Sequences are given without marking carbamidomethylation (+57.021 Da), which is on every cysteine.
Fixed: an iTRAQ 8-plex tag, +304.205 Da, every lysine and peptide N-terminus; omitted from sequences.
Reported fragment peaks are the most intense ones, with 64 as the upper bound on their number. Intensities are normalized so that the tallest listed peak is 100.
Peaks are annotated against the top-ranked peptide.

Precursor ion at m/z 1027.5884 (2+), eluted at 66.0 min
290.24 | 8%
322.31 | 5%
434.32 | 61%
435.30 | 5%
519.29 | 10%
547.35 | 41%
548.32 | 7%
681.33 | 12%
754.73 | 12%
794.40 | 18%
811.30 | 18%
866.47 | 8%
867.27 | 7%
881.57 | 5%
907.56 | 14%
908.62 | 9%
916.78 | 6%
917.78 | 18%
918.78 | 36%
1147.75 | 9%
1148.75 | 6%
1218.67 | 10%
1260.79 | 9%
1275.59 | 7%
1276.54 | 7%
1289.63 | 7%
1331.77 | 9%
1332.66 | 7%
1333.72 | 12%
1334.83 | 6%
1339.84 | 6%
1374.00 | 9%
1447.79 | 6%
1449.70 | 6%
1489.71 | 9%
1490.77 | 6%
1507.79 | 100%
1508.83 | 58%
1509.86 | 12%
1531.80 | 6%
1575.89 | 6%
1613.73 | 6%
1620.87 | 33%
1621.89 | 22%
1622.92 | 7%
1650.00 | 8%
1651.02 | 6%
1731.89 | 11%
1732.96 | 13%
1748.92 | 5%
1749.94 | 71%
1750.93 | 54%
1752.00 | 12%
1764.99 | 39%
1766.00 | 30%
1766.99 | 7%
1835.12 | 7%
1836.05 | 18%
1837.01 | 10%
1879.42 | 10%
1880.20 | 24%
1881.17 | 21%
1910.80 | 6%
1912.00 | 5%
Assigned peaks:
- 290.24: y2
- 681.33: y5
- 794.40: y6
- 907.56: y7
- 1339.84: y8
- 1507.79: y10
- 754.73: y10++
- 1620.87: y11
- 811.30: y11++
- 434.32: b1
- 547.35: b2
- 1147.75: b5
- 1260.79: b6
- 1374.00: b7
- 1650.00: b9
- 1764.99: b10
- 1880.20: b11
- 1489.71: y10-H2O
- 519.29: a2
- 435.30: b1 iso1
- 548.32: b2 iso1
- 908.62: y7 iso1
- 1148.75: b5 iso1
- 1508.83: y10 iso1
- 1621.89: y11 iso1
- 1651.02: b9 iso1
- 1766.00: b10 iso1
- 1881.17: b11 iso1
Possible identities:
- EIPAKIIFEDDR [very strong]
Modifications: only the fixed ones; Elemental formula: C79[13C]14H152N22[15N]2O27; Calculated mass: 2053.1669 Da; Error: -2.3 ppm; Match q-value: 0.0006

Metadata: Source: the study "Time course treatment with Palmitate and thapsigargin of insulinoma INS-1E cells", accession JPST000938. Source species: Rattus rattus. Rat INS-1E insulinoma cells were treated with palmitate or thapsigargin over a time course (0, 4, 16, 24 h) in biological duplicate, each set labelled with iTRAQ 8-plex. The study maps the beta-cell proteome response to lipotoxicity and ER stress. The sample: material: INS-1E insulinoma cells; strain: INS-1E. Protease used: trypsin. Spectra were recorded on LTQ Orbitrap Velos using CID fragmentation. MS2 resolution: low (0.5 m/z tolerance).